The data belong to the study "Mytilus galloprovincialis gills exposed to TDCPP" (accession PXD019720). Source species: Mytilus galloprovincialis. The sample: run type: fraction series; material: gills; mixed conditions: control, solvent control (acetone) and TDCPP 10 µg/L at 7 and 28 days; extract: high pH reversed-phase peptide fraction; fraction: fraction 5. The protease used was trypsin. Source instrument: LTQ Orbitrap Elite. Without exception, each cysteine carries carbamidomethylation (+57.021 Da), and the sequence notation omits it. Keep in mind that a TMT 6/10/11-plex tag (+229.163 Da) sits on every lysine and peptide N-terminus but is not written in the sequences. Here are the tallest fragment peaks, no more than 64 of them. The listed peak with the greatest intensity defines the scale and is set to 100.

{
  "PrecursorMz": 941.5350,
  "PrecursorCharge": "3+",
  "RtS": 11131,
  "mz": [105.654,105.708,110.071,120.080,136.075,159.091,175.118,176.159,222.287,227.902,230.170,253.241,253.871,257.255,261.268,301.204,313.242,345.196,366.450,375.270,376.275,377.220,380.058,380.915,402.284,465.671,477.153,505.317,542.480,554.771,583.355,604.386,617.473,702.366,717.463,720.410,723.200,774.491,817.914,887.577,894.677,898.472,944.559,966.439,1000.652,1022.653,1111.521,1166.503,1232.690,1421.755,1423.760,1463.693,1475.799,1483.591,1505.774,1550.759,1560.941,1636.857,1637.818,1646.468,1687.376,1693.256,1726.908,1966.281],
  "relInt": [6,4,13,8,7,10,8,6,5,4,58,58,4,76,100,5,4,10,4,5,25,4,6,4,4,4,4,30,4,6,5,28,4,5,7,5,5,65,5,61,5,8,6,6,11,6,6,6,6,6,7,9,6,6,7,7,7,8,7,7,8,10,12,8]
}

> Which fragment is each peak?
| m/z | ion |
|---|---|
| 376.275 | y1+ +K |
| 505.317 | y2+ +E |
| 604.386 | y3+ +V |
| 717.463 | y4+ +I |
| 774.491 | y5+ +G |
| 887.577 | y6+ +I |
| 1000.652 | y7+ +I |
| 345.196 | b1+ +D |
| 1421.755 | b8+ |
| 1636.857 | b10+ +QS |
| 136.075 | immonium Y |
| 159.091 | immonium W |
| 230.170 | tag ion |

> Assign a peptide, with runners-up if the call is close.
DIEKQEGYQSWIIGIVEK - confident

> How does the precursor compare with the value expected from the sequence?
The error is -0.1 ppm relative to the theoretical m/z of 941.5351.

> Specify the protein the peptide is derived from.
Selenide, water dikinase (MGAL_10B046055, A0A8B6EP28), residues 282 to 299.

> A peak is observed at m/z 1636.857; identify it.
The peak at m/z 1636.857 belongs to b10+, i.e. the first 10 residues (DIEKQEGYQS), charge 1+.